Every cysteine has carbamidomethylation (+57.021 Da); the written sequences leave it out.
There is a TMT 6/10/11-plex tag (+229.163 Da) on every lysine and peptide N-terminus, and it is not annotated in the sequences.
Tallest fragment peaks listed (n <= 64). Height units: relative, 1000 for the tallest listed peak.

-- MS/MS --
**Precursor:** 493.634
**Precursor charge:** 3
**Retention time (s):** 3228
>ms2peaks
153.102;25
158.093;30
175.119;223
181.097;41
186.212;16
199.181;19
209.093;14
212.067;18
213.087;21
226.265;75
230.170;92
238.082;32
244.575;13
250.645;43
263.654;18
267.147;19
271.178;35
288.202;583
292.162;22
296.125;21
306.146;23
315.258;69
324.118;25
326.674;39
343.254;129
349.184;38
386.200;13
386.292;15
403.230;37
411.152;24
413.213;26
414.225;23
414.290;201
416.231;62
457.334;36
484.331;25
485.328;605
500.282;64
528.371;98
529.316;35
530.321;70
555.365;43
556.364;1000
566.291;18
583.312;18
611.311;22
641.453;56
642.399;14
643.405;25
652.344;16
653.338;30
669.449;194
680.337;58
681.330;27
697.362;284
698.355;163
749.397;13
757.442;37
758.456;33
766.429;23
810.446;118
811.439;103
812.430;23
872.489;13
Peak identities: 175.119 is y1+ +R, 288.202 is y2+ +L, 403.230 is y3+ +D, 500.282 is y4+ +P, 250.645 is y4++, 292.162 is y5++ +T(-18.01), 697.362 is y6+ +N, 349.184 is y6++, 810.446 is y7+ +L, 343.254 is b1+ +I, 414.290 is b2+ +A, 485.328 is b3+ +A, 556.364 is b4+ +A, 669.449 is b5+ +I, 158.093 is y1-NH3+, 271.178 is y2-NH3+, 386.200 is y3-NH3+, 566.291 is y5-NH3+, 680.337 is y6-NH3+, 315.258 is a1+, 386.292 is a2+, 457.334 is a3+, 528.371 is a4+, 641.453 is a5+, 153.102 is internal T(-18.01)P-CO, 181.097 is internal T(-18.01)P, 213.087 is internal PD, 296.125 is internal T(-18.01)PD, 230.170 is cleaved tag
Assignment: IAAAILNT(-18.01)PDLR
Match confidence: good
PTMs: dehydration on T8
Explained intensity: 78%
Bonds covered: 11 of 11
Protein match: Aspartate aminotransferase, mitochondrial (GOT2, P00505)
Location: 326-337
Taxon: Homo sapiens
Order taken from the database: none

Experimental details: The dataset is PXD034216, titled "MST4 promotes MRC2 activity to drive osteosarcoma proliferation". Sample species: Homo sapiens. Conditions of this sample: strain: SaOS-2; material: osteosarcoma cells; tmt mix: MST4 overexpression and empty vector control, three replicates each. The digestion used trypsin. Spectra were recorded on Orbitrap Fusion using HCD fragmentation.